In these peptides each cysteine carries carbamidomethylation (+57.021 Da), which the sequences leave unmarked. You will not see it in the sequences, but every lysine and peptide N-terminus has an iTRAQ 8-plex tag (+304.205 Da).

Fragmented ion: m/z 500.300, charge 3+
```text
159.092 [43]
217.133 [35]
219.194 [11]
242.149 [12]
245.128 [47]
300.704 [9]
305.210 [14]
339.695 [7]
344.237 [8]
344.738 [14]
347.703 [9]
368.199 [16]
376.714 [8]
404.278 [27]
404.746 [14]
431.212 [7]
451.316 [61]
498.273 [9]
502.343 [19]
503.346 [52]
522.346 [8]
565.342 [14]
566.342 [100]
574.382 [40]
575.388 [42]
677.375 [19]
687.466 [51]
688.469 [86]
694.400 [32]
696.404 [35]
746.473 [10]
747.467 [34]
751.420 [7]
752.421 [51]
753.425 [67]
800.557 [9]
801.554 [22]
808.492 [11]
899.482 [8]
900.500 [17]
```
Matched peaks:
  451.32 y1
  566.34 y2
  752.42 y3
  376.71 y3(2+)
  899.48 y4
  404.28 b1
  503.35 b2
  747.47 b4
  368.20 y3-NH3(2+)
  159.09 W immonium
  305.21 cleaved tag
Peptide call: VVPFWN(+0.98)K - near certain
Elemental formula: C59[13C]14H111N15[15N]2O16
Backbone bonds with an ion: 6 of 6
Protein: Phosphoglycerate mutase (PGAM_6, B7FU06)
Protein positions: 186-192
Protein's organism: Phaeodactylum tricornutum
Order not shown by the fragments: none

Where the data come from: The biological source of the sample is Phaeodactylum tricornutum. Sample details: material: cells. Digested with trypsin. Analysis was carried out on LTQ Orbitrap Velos.